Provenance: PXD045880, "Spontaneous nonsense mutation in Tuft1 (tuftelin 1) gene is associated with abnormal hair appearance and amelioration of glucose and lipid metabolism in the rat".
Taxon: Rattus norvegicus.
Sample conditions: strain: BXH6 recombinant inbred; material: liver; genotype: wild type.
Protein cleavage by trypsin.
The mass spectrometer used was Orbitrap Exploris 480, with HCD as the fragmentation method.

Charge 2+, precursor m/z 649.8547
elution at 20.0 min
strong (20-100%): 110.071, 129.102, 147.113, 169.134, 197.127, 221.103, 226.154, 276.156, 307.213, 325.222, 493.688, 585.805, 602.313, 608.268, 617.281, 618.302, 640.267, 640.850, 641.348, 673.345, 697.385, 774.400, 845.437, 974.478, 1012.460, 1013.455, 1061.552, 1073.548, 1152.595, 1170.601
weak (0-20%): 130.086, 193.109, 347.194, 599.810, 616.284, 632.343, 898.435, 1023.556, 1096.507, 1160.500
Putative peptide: KPVEATAPGTAEK
Reliability: very strong, 99%
Runners-up: nothing close
Molecular formula: C56H95N15O20
Monoisotopic mass: 1297.6878 Da
Mass error: +5.4 ppm
Intensity explained: 68%
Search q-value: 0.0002
Taxon: Rattus norvegicus
Measured neutral mass: 1297.695 Da
Stretches of unproven order: P8-T10
Peak identities: 641.348 (p-NH3++), 640.850 (p-H2O++), 602.313 (y_6), 1170.601 (y_12), 974.478 (y_10), 129.102 (y_1-H2O), 1073.548 (y_11), 585.805 (y_12++), 845.437 (y_9), 147.113 (y_1), 774.400 (y_8), 697.385 (b_7), 226.154 (b_2), 673.345 (y_7), 325.222 (b_3), 1152.595 (b_12), 307.213 (b_3-H2O), 169.134 (PV-CO internal), 276.156 (y_2), 197.127 (PV internal), 1023.556 (b_11), 130.086 (y_1-NH3), 347.194 (y_3)